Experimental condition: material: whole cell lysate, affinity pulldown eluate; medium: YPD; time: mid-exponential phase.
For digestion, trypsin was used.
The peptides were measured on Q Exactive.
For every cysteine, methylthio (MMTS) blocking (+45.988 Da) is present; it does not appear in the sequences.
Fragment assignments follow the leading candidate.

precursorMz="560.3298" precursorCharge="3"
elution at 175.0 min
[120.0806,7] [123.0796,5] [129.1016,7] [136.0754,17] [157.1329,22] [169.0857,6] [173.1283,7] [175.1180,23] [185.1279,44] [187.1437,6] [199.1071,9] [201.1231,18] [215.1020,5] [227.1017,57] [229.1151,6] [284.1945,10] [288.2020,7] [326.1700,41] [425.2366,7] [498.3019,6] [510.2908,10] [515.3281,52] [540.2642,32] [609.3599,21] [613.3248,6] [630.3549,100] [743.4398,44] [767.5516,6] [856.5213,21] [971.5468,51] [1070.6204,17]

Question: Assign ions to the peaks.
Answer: 175.12 = y(1) +R | 288.20 = y(2) +L | 515.33 = y(4) +NL | 630.35 = y(5) +D | 743.44 = y(6) +I | 856.52 = y(7) +L | 971.55 = y(8) +D | 1070.62 = y(9) +V | 185.13 = b(2) +LA | 284.19 = b(3) +V | 510.29 = b(5) +PE | 609.36 = b(6) +V | 498.30 = y(4)-17 | 613.32 = y(5)-17 | 157.13 = a(2) | 199.11 = int PE-28 | 201.12 = int EV-28 | 215.10 = int VD | 227.10 = int PE | 229.12 = int EV | 326.17 = int VPE | 425.24 = int VPEV | 540.26 = int PEVVD

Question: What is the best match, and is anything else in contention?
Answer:
  LAVPEVVDLIDNLLR, confident, 99%

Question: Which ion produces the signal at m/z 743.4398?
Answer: m/z 743.4398, ion y(6), the last 6 residues (IDNLLR), charge 1+.

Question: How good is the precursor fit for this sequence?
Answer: Expected m/z 560.3295; deviation +0.6 ppm.

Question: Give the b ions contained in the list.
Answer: b2, b3, b5 and b6.

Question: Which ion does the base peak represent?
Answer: That peak, m/z 630.3549, is y(5): the last 5 residues (DNLLR), charge 1+.